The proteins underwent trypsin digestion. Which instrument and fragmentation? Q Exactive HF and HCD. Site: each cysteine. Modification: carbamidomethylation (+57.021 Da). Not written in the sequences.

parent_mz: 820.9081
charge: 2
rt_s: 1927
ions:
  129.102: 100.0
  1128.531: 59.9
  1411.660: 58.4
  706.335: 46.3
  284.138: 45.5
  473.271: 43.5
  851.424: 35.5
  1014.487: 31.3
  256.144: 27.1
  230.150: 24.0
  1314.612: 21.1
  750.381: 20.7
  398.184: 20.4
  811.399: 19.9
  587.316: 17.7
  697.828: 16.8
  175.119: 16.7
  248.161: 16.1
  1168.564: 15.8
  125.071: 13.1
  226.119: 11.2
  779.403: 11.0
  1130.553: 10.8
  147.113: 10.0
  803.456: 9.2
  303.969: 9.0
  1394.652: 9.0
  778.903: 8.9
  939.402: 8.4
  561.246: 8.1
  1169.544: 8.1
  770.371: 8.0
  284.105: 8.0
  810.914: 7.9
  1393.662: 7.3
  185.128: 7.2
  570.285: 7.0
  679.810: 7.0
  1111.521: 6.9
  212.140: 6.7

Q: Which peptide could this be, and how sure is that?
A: TKPWNYTYNPQTK (confidence 0.99)

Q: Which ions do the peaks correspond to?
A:
y1-H2O+: 129.102
y1+: 147.113
b2-H2O+: 212.140
PQ internal: 226.119
b2+: 230.150
y2+: 248.161
PW-CO internal: 256.144
PW internal: 284.138
PWN internal: 398.184
y4+: 473.271
PWNY internal: 561.246
y5-NH3+: 570.285
y5+: 587.316
y11-NH3++: 697.828
y11++: 706.335
y6+: 750.381
y7+: 851.424
y8+: 1014.487
y9+: 1128.531
y10+: 1314.612
b11+: 1393.662
y11-NH3+: 1394.652
y11+: 1411.660

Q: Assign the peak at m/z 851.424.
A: The peak at m/z 851.424 comes from y7+, that is, the last 7 residues (TYNPQTK), charge 1+.

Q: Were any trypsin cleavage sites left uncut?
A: Count: 0.